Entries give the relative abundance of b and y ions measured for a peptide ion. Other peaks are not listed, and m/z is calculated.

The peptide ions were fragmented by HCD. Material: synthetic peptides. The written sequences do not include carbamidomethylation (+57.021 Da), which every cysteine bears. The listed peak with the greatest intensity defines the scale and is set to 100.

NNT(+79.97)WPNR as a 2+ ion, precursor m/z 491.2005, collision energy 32
<peaks>
* 572.294=39 <y4>
* 410.107=7 <b3>
* 386.215=100 <y3>
* 289.162=6 <y2>
* 286.651=1 <y4^2>
* 229.093=11 <b2>
* 175.119=11 <y1>
</peaks>

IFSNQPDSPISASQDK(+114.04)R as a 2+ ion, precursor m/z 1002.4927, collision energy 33
<peaks>
* 1414.692=100 <y12>
* 1317.639=13 <y11>
* 1202.612=43 <y10>
* 1115.580=56 <y9>
* 1018.528=9 <y8>
* 905.444=41 <y7>
* 818.411=14 <y6>
* 747.374=23 <y5>
* 707.850=8 <y12^2>
* 660.342=4 <y4>
* 590.293=13 <b5>
* 532.284=10 <y3>
* 462.235=6 <b4>
* 417.257=41 <y2>
* 348.192=5 <b3>
* 261.160=19 <b2>
* 175.119=7 <y1>
</peaks>

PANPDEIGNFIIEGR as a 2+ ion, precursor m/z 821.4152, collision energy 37
<peaks>
* 1544.770=5 <y14>
* 1473.733=7 <y13>
* 1359.690=92 <y12>
* 1262.638=21 <y11>
* 1147.611=49 <y10>
* 1018.568=49 <y9>
* 905.484=100 <y8>
* 848.462=15 <y7>
* 734.420=16 <y6>
* 680.349=4 <y12^2>
* 624.262=7 <b6>
* 587.351=18 <y5>
* 495.220=6 <b5>
* 474.267=21 <y4>
* 380.193=4 <b4>
* 361.183=17 <y3>
* 283.140=70 <b3>
* 232.140=35 <y2>
* 175.119=10 <y1>
* 169.097=77 <b2>
</peaks>

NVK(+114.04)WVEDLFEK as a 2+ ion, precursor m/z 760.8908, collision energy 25
<peaks>
* 1374.669=4 <b10>
* 1307.663=39 <y9>
* 1245.626=4 <b9>
* 1098.558=6 <b8>
* 1065.525=97 <y8>
* 985.474=4 <b7>
* 879.446=38 <y7>
* 870.447=4 <b6>
* 780.377=28 <y6>
* 741.404=11 <b5>
* 703.869=41 <y10^2>
* 654.335=100 <y9^2>
* 651.335=11 <y5>
* 642.336=15 <b4>
* 536.308=7 <y4>
* 456.257=55 <b3>
* 440.227=1 <y7^2>
* 423.224=10 <y3>
* 276.155=8 <y2>
* 214.119=15 <b2>
* 147.113=7 <y1>
</peaks>

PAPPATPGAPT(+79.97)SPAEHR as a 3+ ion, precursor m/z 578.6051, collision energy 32
<peaks>
* 783.359=11 <y15^2>
* 760.399=26 <b9>
* 696.342=31 <y6>
* 689.362=18 <b8>
* 609.310=100 <y5>
* 600.264=15 <y11^2>
* 535.287=23 <b6>
* 512.258=18 <y4>
* 487.708=13 <y8^2>
* 441.220=15 <y3>
* 348.675=17 <y6^2>
* 312.178=31 <y2>
* 305.159=47 <y5^2>
* 266.150=19 <b3>
* 175.119=21 <y1>
* 169.097=50 <b2>
</peaks>

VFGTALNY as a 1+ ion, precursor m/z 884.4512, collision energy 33
<peaks>
* 703.377=19 <b7>
* 589.334=25 <b6>
* 480.245=7 <y4>
* 476.250=65 <b5>
* 409.208=18 <y3>
* 405.213=49 <b4>
* 304.166=42 <b3>
* 296.124=100 <y2>
* 247.144=82 <b2>
* 182.081=11 <y1>
</peaks>

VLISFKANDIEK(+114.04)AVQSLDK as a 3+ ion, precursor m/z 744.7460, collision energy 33
<peaks>
* 1544.792=12 <y13>
* 1473.754=10 <y12>
* 1359.711=5 <y11>
* 1244.684=7 <y10>
* 1230.673=9 <b11>
* 1131.600=29 <y9>
* 1101.630=3 <b10>
* 1067.081=3 <y18^2>
* 1010.539=24 <y17^2>
* 1002.558=37 <y8>
* 988.546=23 <b9>
* 953.997=33 <y16^2>
* 910.481=10 <y15^2>
* 873.519=4 <b8>
* 836.947=16 <y14^2>
* 772.899=2 <y13^2>
* 760.420=69 <y7>
* 736.909=2 <b12^2>
* 689.383=53 <y6>
* 680.359=2 <y11^2>
* 622.846=3 <y10^2>
* 590.314=37 <y5>
* 560.344=2 <b5>
* 501.783=10 <y8^2>
* 462.256=44 <y4>
* 375.224=13 <y3>
* 326.244=7 <b3>
* 262.140=32 <y2>
* 213.160=100 <b2>
* 147.113=19 <y1>
</peaks>

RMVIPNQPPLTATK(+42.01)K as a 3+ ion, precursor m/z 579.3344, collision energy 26
<peaks>
* 897.540=66 <y8>
* 839.456=57 <b7>
* 800.488=40 <y7>
* 711.397=22 <b6>
* 703.435=6 <y6>
* 618.851=3 <y11^2>
* 590.351=8 <y5>
* 570.325=2 <y10^2>
* 500.301=70 <b4>
* 489.303=5 <y4>
* 468.758=3 <b8^2>
* 449.274=100 <y8^2>
* 420.231=16 <b7^2>
* 418.266=3 <y3>
* 400.747=7 <y7^2>
* 387.217=4 <b3>
* 356.202=10 <b6^2>
* 317.218=2 <y2>
* 299.181=6 <b5^2>
* 147.113=2 <y1>
</peaks>

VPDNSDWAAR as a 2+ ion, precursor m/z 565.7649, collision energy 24
<peaks>
* 1031.454=7 <y9>
* 934.401=12 <y8>
* 819.374=4 <y7>
* 705.331=3 <y6>
* 628.257=2 <b6>
* 618.299=2 <y5>
* 516.231=100 <y9^2>
* 503.272=4 <y4>
* 317.193=1 <y3>
* 312.155=1 <b3>
* 197.128=4 <b2>
* 175.119=2 <y1>
</peaks>